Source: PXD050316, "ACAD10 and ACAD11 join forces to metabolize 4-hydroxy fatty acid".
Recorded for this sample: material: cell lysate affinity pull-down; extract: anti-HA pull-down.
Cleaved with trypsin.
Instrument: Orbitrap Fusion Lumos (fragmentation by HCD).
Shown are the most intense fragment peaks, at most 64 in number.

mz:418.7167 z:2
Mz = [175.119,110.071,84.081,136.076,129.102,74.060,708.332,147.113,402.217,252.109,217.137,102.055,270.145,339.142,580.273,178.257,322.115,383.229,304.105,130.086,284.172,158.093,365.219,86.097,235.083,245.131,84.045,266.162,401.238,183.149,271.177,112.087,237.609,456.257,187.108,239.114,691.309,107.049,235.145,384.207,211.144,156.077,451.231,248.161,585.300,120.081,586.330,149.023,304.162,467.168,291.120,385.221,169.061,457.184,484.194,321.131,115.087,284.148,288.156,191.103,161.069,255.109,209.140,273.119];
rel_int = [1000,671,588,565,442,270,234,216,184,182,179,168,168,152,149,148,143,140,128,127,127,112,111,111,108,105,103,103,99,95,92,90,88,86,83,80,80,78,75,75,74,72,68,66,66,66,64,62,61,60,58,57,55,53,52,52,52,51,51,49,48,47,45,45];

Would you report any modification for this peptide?
No reportable modification.

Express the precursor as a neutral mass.
Result 835.419 Da; calc: (m/z − 1.00728) × 2.

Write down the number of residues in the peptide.
Residues: 7.

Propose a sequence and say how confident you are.
- KAGEEFR (strong, 95%)

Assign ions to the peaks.
| m/z | ion |
|---|---|
| 84.05 | imm(E-18) |
| 84.08 | imm(K-17) |
| 102.06 | imm(E) |
| 112.09 | imm(R-17) |
| 120.08 | imm(F) |
| 158.09 | y1-17 |
| 175.12 | y1 |
| 451.23 | y3 |
| 580.27 | y4 |
| 691.31 | y6-17 |
| 708.33 | y6 |

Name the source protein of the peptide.
Nucleolar protein 10 (NOL10, Q9BSC4), residues 596 to 602.